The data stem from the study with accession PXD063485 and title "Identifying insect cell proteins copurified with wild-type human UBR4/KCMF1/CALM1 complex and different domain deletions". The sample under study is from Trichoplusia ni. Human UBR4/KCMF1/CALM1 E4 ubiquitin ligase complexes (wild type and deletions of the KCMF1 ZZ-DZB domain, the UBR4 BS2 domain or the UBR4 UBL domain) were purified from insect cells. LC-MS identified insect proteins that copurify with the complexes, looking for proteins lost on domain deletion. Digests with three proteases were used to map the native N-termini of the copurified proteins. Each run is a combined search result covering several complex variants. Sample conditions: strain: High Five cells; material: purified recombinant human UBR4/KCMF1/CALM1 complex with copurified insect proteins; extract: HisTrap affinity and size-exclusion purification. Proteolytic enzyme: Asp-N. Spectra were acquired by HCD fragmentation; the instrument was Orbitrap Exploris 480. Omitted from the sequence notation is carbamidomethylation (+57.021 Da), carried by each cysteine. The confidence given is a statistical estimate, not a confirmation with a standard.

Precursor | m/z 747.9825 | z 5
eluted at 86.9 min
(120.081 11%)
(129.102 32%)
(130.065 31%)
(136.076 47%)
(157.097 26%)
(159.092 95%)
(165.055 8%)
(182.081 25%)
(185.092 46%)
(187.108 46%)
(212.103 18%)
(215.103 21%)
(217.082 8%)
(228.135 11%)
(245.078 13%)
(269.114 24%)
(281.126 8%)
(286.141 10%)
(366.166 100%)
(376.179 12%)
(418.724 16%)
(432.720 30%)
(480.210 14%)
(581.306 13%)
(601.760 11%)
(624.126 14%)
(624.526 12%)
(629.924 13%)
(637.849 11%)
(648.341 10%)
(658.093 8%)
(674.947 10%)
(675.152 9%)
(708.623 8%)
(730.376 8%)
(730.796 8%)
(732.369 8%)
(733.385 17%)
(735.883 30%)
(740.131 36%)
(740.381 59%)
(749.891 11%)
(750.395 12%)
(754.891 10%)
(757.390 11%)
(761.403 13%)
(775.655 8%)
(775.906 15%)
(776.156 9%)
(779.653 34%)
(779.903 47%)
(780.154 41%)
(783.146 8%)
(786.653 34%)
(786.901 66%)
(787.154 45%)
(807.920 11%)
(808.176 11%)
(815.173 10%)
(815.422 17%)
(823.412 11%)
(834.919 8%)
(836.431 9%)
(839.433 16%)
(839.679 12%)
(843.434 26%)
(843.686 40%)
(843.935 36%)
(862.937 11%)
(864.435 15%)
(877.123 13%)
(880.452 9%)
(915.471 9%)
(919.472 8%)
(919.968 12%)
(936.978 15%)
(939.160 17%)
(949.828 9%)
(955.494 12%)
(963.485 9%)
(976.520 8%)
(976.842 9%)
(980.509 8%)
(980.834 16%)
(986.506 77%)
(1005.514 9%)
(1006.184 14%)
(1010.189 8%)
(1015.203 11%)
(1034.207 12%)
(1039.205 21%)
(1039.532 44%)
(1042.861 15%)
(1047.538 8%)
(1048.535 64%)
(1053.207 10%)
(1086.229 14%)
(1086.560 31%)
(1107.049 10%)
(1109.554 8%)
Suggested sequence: DVDHRQLPSLLSHPQDSYKQQRISQWINPSY, high, 99%
Modifications: none | Calculated mass: 3734.8554 Da | Precursor mass error: +5.6 ppm | Bonds covered: 14 of 30 | From protein: Uncharacterized protein LOC113498449 (LOC113498449, A0A7E5W0W7) | Protein positions: 145-175 | Organism: Trichoplusia ni | Measured neutral mass: 3734.876 Da | Order taken from the database: D1-V2, D3-Q6, P8-L10, S12-H13, P14-D16, Y18-R22, I23-Q25, W26-I27
Peak labels: y1 (182.081) | y2 (269.114) | y3 (366.166) | y4 (480.210) | b2 (215.103) | b6++ (376.179) | b7 (864.435) | b7++ (432.720) | b10++ (581.306) | b11++ (637.849) | b13++ (749.891) | b16++ (919.968) | b17++ (963.485) | b22+++ (877.123) | b25+++ (986.506) | b27+++ (1086.229) | a2 (187.108) | Imm-Y (136.076) | Imm-W (159.092) | b13++ isotope (750.395) | b27+++ isotope (1086.560)